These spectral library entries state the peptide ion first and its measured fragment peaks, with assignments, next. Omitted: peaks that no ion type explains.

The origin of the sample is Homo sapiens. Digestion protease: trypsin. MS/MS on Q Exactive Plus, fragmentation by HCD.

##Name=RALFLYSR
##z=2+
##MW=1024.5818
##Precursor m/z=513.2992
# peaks
120.081 | 63 = immonium F
136.076 | 84 = immonium Y
157.109 | 12 = y1-H2O
158.092 | 25 = y1-NH3
175.119 | 100 = y1
245.125 | 15 = y2-NH3
504.291 | 15 = parent-H2O²⁺
504.786 | 46 = parent-NH3²⁺
601.383 | 20 = b5
685.367 | 12 = y5
798.457 | 12 = y6
869.490 | 20 = y7
Confidence: 99%

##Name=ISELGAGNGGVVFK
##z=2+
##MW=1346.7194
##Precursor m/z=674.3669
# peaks
120.081 | 24 = immonium F
129.103 | 100 = y1-H2O
130.087 | 26 = y1-NH3
147.113 | 42 = y1
171.113 | 14 = int LG
173.129 | 41 = a2
183.113 | 72 = b2-H2O
189.087 | 12 = int SE-CO
199.072 | 21 = int SE-H2O
201.124 | 44 = b2
217.082 | 38 = int SE
294.182 | 39 = y2
312.156 | 96 = b3-H2O
330.166 | 46 = b3
393.250 | 34 = y3
606.362 | 18 = y6
777.427 | 43 = y8
848.466 | 20 = y9
905.485 | 80 = y10
1018.570 | 24 = y11
Confidence: 99%

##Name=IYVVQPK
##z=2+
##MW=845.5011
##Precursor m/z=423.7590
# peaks
129.103 | 100 = y1-H2O
130.087 | 30 = y1-NH3
136.076 | 97 = immonium Y
147.113 | 54 = y1
199.145 | 8 = int VV
226.155 | 12 = y2-H2O
228.134 | 9 = int VQ
235.144 | 10 = int YV-CO
244.166 | 60 = y2
249.160 | 65 = a2
263.139 | 15 = int YV
277.156 | 14 = b2
354.213 | 13 = y3-H2O
355.197 | 21 = y3-NH3
471.294 | 11 = y4
570.362 | 22 = y5
733.426 | 14 = y6
Confidence: 99%

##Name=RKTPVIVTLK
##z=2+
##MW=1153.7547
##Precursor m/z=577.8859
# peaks
129.103 | 100 = y1-H2O
130.087 | 54 = y1-NH3
147.113 | 88 = y1
169.134 | 9 = int PV-CO
187.144 | 14 = int TL-CO
197.129 | 9 = int PV
215.139 | 19 = int TL
260.197 | 34 = y2
291.690 | 9 = b5²⁺
348.232 | 13 = b6²⁺
361.246 | 28 = y3
397.767 | 10 = b7²⁺
439.285 | 13 = b8-H2O²⁺
582.371 | 13 = b5
667.464 | 15 = a6
695.458 | 27 = b6
766.530 | 28 = a7
794.522 | 22 = b7
867.580 | 16 = a8
877.564 | 20 = b8-H2O
895.574 | 26 = b8
980.662 | 21 = a9
1008.655 | 12 = b9
Confidence: 99%